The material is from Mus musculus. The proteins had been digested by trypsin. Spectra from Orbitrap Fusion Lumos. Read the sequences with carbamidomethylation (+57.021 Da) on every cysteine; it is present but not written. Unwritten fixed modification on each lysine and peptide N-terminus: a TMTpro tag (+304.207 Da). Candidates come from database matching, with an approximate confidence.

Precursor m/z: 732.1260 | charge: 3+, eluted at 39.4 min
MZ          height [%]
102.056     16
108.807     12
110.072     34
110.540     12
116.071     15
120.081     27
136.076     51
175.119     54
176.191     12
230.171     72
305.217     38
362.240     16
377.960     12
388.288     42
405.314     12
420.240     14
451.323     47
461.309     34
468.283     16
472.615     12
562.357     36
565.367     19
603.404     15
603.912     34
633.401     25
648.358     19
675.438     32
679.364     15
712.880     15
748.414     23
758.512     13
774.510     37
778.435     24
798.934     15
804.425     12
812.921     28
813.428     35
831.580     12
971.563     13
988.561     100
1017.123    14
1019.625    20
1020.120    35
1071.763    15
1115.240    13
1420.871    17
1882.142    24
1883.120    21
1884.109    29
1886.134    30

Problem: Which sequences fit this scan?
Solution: GVTIVKPIVYGNVAR (99%)

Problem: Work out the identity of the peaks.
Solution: Y immonium 136.076; y1 175.119; intact tag 305.217; b1 362.240; b2 461.309; b3 562.357; b6++ 603.912; b4 675.438; y6 679.364; b9++ 758.512; b5 774.510; y7 778.435; y9 988.561; y10 1420.871

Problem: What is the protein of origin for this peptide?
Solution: YEATS domain-containing protein 4 (Yeats4, Q9CR11), residues 18 to 32.

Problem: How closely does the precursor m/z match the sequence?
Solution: Using the theoretical m/z of 732.1238, one obtains an error of +3.1 ppm.

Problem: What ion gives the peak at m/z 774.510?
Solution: m/z 774.510 is identified as b5, representing the first 5 residues (GVTIV), charge 1+.

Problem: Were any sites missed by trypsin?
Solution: Zero missed sites.